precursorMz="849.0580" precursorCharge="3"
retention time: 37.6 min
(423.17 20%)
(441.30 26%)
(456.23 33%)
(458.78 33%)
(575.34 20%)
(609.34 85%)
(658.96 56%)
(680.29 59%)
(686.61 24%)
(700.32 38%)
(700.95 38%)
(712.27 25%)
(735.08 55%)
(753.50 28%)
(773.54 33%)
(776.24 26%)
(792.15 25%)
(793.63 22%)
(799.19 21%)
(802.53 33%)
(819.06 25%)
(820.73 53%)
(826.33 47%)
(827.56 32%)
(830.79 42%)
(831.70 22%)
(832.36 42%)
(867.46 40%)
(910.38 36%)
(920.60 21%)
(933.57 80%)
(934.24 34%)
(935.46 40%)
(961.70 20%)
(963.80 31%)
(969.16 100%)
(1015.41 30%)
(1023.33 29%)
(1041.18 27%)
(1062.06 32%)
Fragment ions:
423.17	y3 +M[Oxidation]EK
609.34	y5 +DA
680.29	y6 +A
933.57	b19^2
969.16	b20^2 +A
1062.06	b22^2 +DA
575.34	b6-NH3
776.24	b8 or y7-NH3
Assignment: HVANVAAISAGDDEVGDMIADAM[Oxidation]EK
Match confidence: 90%
Could also be: n/a
Intensity explained: 28%
Backbone bonds with an ion: 3 of 24

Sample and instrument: Species in the dataset: Acetobacterium wieringae and Anaerotignum neopropionicum DSM 3847. Cell pellets lysed in SDS buffer with sonication; 60 µg protein run shortly on SDS-PAGE, lane cut into four slices, reduced, alkylated, in-gel trypsin digested, C18 cleanup; nanoLC C18 reversed phase, LTQ-Orbitrap XL positive mode, data-dependent CID MS/MS, label-free quantitation. Sample conditions: strain: Acetobacterium wieringae strain JM + Anaerotignum neopropionicum DSM 3847; material: cell pellet; treatment: carbon monoxide with 20 mM acetate; medium: basal medium with 1 mM formate, 0.1 g/L yeast extract, 20 mM acetate, CO/N2/CO2 (50:30:20) headspace; time: day 15; extract: SDS lysate, in-gel trypsin digest; fraction: gel slice 2. Cleavage enzyme: trypsin. Fragmentation: CID. The fragment scans are low resolution (about ±0.5 m/z).